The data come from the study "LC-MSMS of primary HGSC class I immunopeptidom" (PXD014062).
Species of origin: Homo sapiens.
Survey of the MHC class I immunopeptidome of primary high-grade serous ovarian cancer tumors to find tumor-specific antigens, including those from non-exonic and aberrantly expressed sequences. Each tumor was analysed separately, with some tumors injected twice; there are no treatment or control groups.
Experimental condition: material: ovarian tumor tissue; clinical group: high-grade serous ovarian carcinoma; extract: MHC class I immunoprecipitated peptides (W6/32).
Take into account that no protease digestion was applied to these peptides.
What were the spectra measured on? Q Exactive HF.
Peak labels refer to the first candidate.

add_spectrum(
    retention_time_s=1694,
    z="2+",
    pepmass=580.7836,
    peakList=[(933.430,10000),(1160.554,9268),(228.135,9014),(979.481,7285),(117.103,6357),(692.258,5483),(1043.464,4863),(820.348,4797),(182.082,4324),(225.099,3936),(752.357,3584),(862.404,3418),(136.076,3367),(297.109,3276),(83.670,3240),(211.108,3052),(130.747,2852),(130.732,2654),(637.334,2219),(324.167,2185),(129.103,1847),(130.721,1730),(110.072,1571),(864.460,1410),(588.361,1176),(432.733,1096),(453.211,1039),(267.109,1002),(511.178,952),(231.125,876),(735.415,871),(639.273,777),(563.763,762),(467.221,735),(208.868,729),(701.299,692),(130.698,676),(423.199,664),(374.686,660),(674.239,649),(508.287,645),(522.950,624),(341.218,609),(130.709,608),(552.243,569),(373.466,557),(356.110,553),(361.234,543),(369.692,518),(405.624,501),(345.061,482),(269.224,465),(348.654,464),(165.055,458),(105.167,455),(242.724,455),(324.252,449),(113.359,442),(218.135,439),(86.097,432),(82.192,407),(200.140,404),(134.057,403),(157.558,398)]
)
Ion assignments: 182.08 is y1, 297.11 is y2, 692.26 is y5, 820.35 is y6, 933.43 is y7, 467.22 is y7 2+, 228.14 is b2, 341.22 is b3, 735.42 is b6, 864.46 is b7, 432.73 is b7 2+, 979.48 is b8, 674.24 is y5-H2O, 211.11 is b2-NH3, 588.36 is b5-H2O, 200.14 is a2, 1160.55 is parent, 267.11 is internal-HE, 508.29 is internal-IKHE, 511.18 is internal-HEED, 86.10 is imm. L/I, 110.07 is imm. H, 136.08 is imm. Y
Top hit: VQIKHEEDY
Estimated confidence: firm
PTMs: none
Elemental formula: C51H77N13O18
Precursor mass error: +1.5 ppm
Share of listed intensity explained: 56%
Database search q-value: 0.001
Species: Homo sapiens
Measured neutral mass: 1159.553 Da
Order not fixed by the main ion series: V1-Q2, H5-E6